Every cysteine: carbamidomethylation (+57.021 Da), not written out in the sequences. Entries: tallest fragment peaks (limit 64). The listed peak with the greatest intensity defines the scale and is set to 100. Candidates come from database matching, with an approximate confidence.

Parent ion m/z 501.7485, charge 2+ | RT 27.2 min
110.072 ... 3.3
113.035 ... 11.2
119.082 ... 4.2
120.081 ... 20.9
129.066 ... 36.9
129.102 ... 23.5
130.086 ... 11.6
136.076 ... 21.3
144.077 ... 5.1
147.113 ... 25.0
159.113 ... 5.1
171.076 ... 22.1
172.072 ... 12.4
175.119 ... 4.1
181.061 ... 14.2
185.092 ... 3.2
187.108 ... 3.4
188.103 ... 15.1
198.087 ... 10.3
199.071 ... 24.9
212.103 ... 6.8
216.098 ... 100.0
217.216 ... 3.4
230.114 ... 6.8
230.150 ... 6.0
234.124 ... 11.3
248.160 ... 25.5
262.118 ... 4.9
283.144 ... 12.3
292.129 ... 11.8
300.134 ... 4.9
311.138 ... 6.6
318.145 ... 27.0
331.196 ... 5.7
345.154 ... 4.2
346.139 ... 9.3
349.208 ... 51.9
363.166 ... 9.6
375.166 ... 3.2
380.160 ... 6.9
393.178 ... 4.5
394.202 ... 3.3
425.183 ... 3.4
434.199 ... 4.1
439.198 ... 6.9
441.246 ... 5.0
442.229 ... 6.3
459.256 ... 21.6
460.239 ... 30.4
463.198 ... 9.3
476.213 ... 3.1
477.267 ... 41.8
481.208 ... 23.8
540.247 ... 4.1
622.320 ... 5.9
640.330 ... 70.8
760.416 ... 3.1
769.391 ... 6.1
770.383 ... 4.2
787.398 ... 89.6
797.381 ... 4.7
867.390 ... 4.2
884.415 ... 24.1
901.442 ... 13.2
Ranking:
#1 TNFYQTTK, probability 0.99
Modified residues: none
Theoretical neutral mass: 1001.4818 Da
Mass error: +0.6 ppm
Share of listed intensity explained: 76%
Cleavages seen: 7 of 7
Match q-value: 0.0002
Organism: Phaffia rhodozyma
Residues whose order the peaks leave open: none
Fragment annotation:
- 120.081: imm F
- 129.102: y1-H2O
- 130.086: y1-NH3
- 136.076: imm Y
- 147.113: y1
- 188.103: a2
- 198.087: b2-H2O
- 199.071: b2-NH3
- 212.103: QT-H2O internal
- 216.098: b2
- 230.114: QT internal
- 230.150: y2-H2O
- 234.124: NF-CO internal
- 248.160: y2
- 262.118: NF internal
- 283.144: FY-CO internal
- 292.129: YQ internal
- 311.138: FY internal
- 331.196: y3-H2O
- 345.154: b3-H2O
- 346.139: b3-NH3
- 349.208: y3
- 363.166: b3
- 375.166: YQT-H2O internal
- 393.178: YQT internal
- 394.202: y6 2+
- 425.183: NFY internal
- 439.198: FYQ internal
- 459.256: y4-H2O
- 460.239: y4-NH3
- 477.267: y4
- 540.247: FYQT internal
- 622.320: y5-H2O
- 640.330: y5
- 769.391: y6-H2O
- 787.398: y6
- 884.415: y7-NH3
- 901.442: y7

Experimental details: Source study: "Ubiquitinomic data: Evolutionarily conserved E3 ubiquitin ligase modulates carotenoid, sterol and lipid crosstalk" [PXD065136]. In terms of species, the sample is from Phaffia rhodozyma. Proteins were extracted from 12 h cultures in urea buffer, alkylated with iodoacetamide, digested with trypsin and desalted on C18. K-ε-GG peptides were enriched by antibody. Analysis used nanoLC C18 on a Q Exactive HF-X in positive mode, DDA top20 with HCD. Sample details: strain: CBS 6938; genotype: wild type; material: cells; time: 12 h culture; extract: K-ε-GG ubiquitin remnant peptide enrichment. Cleavage enzyme: trypsin. The spectra come from Q Exactive HF-X, and fragmentation was by HCD.